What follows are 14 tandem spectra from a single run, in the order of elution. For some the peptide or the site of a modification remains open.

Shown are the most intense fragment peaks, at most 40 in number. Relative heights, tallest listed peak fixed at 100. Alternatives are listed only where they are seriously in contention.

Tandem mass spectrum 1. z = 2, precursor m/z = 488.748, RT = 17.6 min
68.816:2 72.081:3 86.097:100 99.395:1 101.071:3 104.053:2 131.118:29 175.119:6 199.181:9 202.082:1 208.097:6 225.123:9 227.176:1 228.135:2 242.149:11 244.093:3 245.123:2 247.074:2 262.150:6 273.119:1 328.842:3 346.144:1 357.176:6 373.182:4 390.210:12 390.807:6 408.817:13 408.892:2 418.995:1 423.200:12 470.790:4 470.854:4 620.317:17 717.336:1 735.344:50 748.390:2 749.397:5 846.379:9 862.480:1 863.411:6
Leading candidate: LQDMVQSR
Confidence in the match: very strong
Chemical formula: C39H69N13O14S
Backbone bonds with an ion: 6 of 7
Species: Xenopus laevis
Observed mass: 975.481 Da
Order not fixed by the main ion series: M4-V5
Interpreted peaks:
72.08 imm(V)
86.10 imm(L/I)
101.07 imm(Q)
104.05 imm(M)
175.12 y1
225.12 b2-NH3
228.14 int(VQ)
242.15 b2
244.09 int(QD)
245.12 y2-NH3
247.07 int(DM)
262.15 y2
346.14 int(DMV)
357.18 b3
373.18 y3-NH3
390.21 y3
423.20 y7-H2O^2+
620.32 y5
717.34 y6-H2O
735.34 y6
846.38 y7-NH3
863.41 y7

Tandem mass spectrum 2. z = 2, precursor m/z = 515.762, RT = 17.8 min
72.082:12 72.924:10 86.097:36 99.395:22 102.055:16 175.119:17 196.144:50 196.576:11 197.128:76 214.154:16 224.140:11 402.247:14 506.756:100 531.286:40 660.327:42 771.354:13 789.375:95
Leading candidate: QLEEENLR
Confidence in the match: strong
Chemical formula: C42H71N13O17
Backbone bonds with an ion: 5 of 7
Observed mass: 1029.509 Da
Order not fixed by the main ion series: Q1-L2, N6-L7
Interpreted peaks:
86.10 imm(L/I)
102.06 imm(E)
175.12 y1
214.15 a2
224.14 b2-H2O
402.25 y3
506.76 precursor-H2O^2+
531.29 y4
660.33 y5
771.35 y6-H2O
789.38 y6

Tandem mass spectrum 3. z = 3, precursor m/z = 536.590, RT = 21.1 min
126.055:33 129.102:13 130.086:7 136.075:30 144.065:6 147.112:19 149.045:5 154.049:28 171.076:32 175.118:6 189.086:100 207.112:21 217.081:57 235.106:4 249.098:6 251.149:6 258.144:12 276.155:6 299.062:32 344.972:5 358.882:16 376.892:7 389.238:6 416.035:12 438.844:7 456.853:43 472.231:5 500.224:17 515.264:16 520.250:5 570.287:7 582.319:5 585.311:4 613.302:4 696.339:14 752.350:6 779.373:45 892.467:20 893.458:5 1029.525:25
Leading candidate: SEAYQHISSTDIEK
Confidence in the match: very strong
Chemical formula: C68H106N18O27
Backbone bonds with an ion: 7 of 13
Observed mass: 1606.748 Da
Order not fixed by the main ion series: S1-E2, A3-Q5, S8-D11
Interpreted peaks:
129.10 y1-H2O
130.09 y1-NH3
136.08 imm(Y)
147.11 y1
189.09 a2
207.11 int(AY-CO)
217.08 b2
235.11 int(AY)
251.15 int(HI)
258.14 y2-H2O
276.16 y2
389.24 y3
500.22 int(AYQH)
515.26 y9^2+
570.29 y10-H2O^2+
696.34 y12^2+
752.35 y13-NH3^2+
779.37 y7
892.47 y8
1029.53 y9

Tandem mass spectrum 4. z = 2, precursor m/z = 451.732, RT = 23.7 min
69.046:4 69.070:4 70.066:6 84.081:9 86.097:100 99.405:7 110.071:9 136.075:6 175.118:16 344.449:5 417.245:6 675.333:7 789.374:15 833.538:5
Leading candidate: INEEIER
Confidence in the match: strong
Chemical formula: C37H63N11O15
Backbone bonds with an ion: 4 of 6
Observed mass: 901.449 Da
Order not fixed by the main ion series: I5-E6
Interpreted peaks:
86.10 imm(L/I)
175.12 y1
417.25 y3
675.33 y5
789.37 y6

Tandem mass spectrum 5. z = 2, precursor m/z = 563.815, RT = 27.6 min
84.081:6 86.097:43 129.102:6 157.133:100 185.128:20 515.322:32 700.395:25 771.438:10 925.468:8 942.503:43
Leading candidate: AIGNAGQPASIK
Confidence in the match: strong
Chemical formula: C48H83N15O16
Backbone bonds with an ion: 4 of 11
Observed mass: 1125.615 Da
Order not fixed by the main ion series: A1-I2, G3-N4, G6-Q7, P8-K12
Interpreted peaks:
84.08 imm(K-NH3)
86.10 imm(L/I)
129.10 y1-H2O
157.13 a2
185.13 b2
515.32 y5
700.40 y7
771.44 y8
925.47 y10-NH3
942.50 y10

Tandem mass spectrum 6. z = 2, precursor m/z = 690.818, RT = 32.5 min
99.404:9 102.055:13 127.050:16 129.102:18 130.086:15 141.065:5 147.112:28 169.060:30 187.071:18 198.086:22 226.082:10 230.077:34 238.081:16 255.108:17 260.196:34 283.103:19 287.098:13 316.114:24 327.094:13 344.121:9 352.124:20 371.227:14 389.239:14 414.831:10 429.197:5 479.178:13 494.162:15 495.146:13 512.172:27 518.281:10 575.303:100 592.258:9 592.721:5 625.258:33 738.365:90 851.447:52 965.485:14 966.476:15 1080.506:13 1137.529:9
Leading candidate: no peptide assigned
Observed mass: 1379.621 Da

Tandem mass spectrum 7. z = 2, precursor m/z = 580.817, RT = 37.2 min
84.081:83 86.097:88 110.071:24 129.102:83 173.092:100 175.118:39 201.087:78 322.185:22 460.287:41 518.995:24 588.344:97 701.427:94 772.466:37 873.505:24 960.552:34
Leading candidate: AESTALQATLR
Confidence in the match: very strong
Chemical formula: C48H85N15O18
Backbone bonds with an ion: 7 of 10
Species: Xenopus laevis
Observed mass: 1159.619 Da
Order not fixed by the main ion series: A1-E2, A8-L10
Interpreted peaks:
86.10 imm(L/I)
173.09 a2
175.12 y1
201.09 b2
460.29 y4
588.34 y5
701.43 y6
772.47 y7
873.51 y8
960.55 y9

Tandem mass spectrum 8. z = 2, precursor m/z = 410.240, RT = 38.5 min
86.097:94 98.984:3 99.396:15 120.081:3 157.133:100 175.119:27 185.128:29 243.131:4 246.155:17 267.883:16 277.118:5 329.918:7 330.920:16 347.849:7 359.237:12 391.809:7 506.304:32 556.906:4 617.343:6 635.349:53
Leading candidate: AIEFLAR
Confidence in the match: strong
Chemical formula: C38H62N10O10
Backbone bonds with an ion: 5 of 6
Observed mass: 818.465 Da
Order not fixed by the main ion series: A1-I2
Interpreted peaks:
86.10 imm(L/I)
120.08 imm(F)
157.13 a2
175.12 y1
185.13 b2
243.13 int(IE)
246.16 y2
277.12 int(EF)
359.24 y3
506.30 y4
617.34 y5-H2O
635.35 y5

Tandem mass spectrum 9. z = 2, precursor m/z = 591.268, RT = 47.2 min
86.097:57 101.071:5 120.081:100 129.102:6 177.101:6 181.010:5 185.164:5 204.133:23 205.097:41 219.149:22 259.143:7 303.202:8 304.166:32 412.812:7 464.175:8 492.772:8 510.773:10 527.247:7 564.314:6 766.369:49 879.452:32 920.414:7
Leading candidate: unknown
Observed mass: 1180.521 Da
Several fragments fit a peptide of similar m/z: FGVLSDNFVGK/2 at m/z 591.81, with y2 204.13, b2 205.10, y3 303.20, b3 304.17, y5 564.31, y7 766.37, y8 879.45

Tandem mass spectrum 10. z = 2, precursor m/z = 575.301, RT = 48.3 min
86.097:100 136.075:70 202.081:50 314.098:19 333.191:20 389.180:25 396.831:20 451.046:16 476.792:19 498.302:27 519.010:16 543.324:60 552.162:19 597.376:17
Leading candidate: SNELYPLWK
Confidence in the match: strong
Chemical formula: C55H80N12O15
Backbone bonds with an ion: 3 of 8
Observed mass: 1148.587 Da
Order not fixed by the main ion series: S1-N2, E3-Y5, P6-L7, W8-K9
Interpreted peaks:
86.10 imm(L/I)
136.08 imm(Y)
202.08 b2
314.10 b3-NH3
333.19 y2
543.32 y4

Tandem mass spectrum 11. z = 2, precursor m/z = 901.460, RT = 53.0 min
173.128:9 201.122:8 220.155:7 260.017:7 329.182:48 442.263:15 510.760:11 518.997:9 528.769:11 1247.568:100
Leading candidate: SLQLLPEQCASLETNR
Confidence in the match: strong
Chemical formula: C75H128N22O27S
Backbone bonds with an ion: 4 of 15
Observed mass: 1800.905 Da
Order not fixed by the main ion series: S1-L2, P6-R16
Interpreted peaks:
173.13 a2
201.12 b2
329.18 b3
442.26 b4
1247.57 y11

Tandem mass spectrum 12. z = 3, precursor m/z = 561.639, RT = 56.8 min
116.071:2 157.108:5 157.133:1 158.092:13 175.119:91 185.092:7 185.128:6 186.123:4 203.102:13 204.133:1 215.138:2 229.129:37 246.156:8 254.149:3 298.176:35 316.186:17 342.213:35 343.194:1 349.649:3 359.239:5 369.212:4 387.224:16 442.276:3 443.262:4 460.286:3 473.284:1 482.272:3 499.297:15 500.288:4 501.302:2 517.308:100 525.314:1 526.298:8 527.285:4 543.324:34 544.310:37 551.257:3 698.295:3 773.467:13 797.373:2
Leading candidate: HLADNM(+15.99)VLPLIQFR
Confidence in the match: strong
Chemical formula: C76H123N21O20S
Backbone bonds with an ion: 4 of 13
Species: Xenopus laevis
Observed mass: 1681.895 Da
Order not fixed by the main ion series: H1-N5, V7-L8, P9-F13
Interpreted peaks:
157.11 y1-H2O
158.09 y1-NH3
175.12 y1
349.65 b6^2+
551.26 b5
698.30 b6
773.47 y6

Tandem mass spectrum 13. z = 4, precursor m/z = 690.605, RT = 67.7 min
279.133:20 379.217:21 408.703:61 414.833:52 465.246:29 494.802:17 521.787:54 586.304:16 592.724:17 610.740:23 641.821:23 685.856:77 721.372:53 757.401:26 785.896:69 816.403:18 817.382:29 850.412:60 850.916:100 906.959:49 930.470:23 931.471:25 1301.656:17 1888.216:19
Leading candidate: unidentified
Observed mass: 2758.391 Da

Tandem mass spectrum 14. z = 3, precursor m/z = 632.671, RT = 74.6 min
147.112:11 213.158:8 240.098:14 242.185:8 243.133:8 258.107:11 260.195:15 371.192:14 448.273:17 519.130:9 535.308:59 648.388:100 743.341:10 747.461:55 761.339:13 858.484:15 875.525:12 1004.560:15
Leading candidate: ISQDTSFLEQVLSSTIK
Confidence in the match: very strong
Chemical formula: C83H138N20O30
Backbone bonds with an ion: 8 of 16
Observed mass: 1894.991 Da
Order not fixed by the main ion series: I1-L8, S14-T15
Interpreted peaks:
147.11 y1
213.16 int(VL)
240.10 int(EQ-H2O)
242.19 y2-H2O
243.13 int(LE)
258.11 int(EQ)
260.20 y2
371.19 int(LEQ)
448.27 y4
535.31 y5
648.39 y6
747.46 y7
761.34 b7-H2O
858.48 y8-NH3
875.53 y8
1004.56 y9

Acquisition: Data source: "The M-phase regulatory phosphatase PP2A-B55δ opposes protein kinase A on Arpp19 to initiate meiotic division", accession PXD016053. Sample origin: Xenopus laevis. The study asks which phosphatase dephosphorylates Arpp19 at serine 109 to release Xenopus oocytes from prophase arrest in response to progesterone, and identifies PP2A-B55δ. Proteomic analysis by LC-MS/MS was used in support of this work. Cleaved with trypsin. Measurements were performed with Q Exactive Plus as the instrument.